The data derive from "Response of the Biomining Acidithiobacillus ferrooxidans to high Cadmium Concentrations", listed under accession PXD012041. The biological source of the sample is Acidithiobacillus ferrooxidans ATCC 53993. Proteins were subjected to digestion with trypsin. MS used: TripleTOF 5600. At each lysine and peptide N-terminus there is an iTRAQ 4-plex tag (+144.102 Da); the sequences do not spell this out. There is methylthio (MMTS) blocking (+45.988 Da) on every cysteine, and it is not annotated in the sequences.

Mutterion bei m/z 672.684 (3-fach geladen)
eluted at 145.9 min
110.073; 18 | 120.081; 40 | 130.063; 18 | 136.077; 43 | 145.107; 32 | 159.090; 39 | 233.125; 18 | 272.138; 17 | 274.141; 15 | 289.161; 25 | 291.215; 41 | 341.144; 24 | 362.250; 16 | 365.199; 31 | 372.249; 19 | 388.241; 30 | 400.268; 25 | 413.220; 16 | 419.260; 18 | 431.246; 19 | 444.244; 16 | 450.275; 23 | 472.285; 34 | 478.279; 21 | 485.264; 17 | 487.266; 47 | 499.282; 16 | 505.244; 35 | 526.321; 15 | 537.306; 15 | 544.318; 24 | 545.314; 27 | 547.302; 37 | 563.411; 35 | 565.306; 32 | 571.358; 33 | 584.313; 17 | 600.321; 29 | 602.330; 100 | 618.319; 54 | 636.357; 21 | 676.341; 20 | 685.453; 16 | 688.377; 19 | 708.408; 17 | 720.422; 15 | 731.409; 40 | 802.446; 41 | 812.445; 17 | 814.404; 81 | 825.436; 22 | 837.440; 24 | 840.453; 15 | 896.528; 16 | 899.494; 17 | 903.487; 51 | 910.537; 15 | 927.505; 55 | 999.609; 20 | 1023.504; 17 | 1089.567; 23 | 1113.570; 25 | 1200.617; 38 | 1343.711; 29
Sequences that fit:
  IAASDPDLWTAILSENR - near certain, 99%
Modified residues: only the fixed ones; Matched intensity: 38%; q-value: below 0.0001; Protein's organism: Acidithiobacillus ferrooxidans; Precursor neutral mass: 2015.030 Da
Peak assignments: 159.090 immonium W, 272.138 y2-NH3, 289.161 y2, 400.268 b3, 505.244 y4, 584.313 b5-H2O, 600.321 y5-H2O, 602.330 b5, 618.319 y5, 731.409 y6, 802.446 y7, 814.404 b7, 899.494 a8, 903.487 y8, 927.505 b8, 1089.567 y9, 1113.570 b9